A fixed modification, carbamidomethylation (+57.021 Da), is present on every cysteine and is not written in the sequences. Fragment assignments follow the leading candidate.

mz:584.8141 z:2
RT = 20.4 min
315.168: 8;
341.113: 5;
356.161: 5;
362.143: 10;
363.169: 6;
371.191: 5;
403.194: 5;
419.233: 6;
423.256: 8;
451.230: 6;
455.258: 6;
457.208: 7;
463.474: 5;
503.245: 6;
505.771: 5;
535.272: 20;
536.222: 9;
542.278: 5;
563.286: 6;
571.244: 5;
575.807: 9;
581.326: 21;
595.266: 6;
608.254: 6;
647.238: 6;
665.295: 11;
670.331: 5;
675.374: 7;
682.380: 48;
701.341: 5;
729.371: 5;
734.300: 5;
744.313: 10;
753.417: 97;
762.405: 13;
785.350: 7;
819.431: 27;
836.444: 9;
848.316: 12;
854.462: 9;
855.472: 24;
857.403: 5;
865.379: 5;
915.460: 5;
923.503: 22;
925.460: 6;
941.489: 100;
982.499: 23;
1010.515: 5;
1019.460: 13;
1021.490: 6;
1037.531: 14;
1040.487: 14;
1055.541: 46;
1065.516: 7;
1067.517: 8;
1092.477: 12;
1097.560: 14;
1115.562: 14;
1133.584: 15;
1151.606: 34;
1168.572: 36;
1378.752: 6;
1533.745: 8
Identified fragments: 315.168 is b3 | 423.256 is y3 | 575.807 is prec-H2O(2+) | 581.326 is y5 | 682.380 is y6 | 753.417 is y7 | 836.444 is y8-H2O | 854.462 is y8 | 941.489 is y9 | 1037.531 is y10-H2O | 1055.541 is y10
Peptide: LNSTATGTYIK
Estimated confidence: 99%
Modifications: none
Precursor error: +0.1 ppm
Share of listed intensity explained: 41%
Backbone bonds with an ion: 7 of 10
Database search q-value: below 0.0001
From protein: Outer membrane protein beta-barrel domain-containing protein (SAMN05444388_105244, A0A1M5P622)
Position in protein: 118-128
Species: Flavobacterium johnsoniae
Order taken from the database: G7-T8, Y9-K11

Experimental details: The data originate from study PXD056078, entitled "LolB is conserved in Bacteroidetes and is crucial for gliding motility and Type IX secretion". The sample derives from Flavobacterium johnsoniae. Digested with trypsin. Analysis was carried out on timsTOF Pro.